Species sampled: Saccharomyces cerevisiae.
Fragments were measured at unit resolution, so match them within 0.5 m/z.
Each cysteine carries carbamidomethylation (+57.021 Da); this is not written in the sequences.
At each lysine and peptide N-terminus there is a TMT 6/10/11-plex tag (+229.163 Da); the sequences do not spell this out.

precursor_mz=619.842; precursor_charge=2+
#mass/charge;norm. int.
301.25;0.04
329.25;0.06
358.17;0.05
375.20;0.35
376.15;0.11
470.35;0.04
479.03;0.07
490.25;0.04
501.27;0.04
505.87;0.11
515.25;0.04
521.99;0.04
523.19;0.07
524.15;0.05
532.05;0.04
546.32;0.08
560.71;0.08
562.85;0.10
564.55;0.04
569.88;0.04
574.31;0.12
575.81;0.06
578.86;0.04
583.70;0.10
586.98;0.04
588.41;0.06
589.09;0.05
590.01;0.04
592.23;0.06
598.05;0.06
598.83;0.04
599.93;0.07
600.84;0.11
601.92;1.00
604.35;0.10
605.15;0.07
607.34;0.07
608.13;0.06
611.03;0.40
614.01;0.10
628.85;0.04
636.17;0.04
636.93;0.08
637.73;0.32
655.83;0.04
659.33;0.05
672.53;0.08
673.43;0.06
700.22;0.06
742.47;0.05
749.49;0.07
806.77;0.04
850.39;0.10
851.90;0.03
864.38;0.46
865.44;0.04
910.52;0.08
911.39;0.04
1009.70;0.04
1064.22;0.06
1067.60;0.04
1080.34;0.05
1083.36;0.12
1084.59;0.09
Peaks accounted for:
375.20 y3 +SIR
490.25 y4 +D
910.52 y7 +CFI
329.25 b1 +V
749.49 b4 +CFI
864.38 b5 +D
358.17 y3-NH3
301.25 a1
611.03 precursor-H2O++
376.15 y3 iso1
865.44 b5 iso1
911.39 y7 iso1
Candidate: VCFIDSIR
How sure: 98%
PTMs: only the fixed ones; Elemental formula: C52[13C]4H92N13[15N]O15S; Monoisotopic mass: 1237.6692 Da; Taxon: Saccharomyces cerevisiae; Observed mass: 1237.669 Da; Order not fixed by the main ion series: C2-I4, S6-R8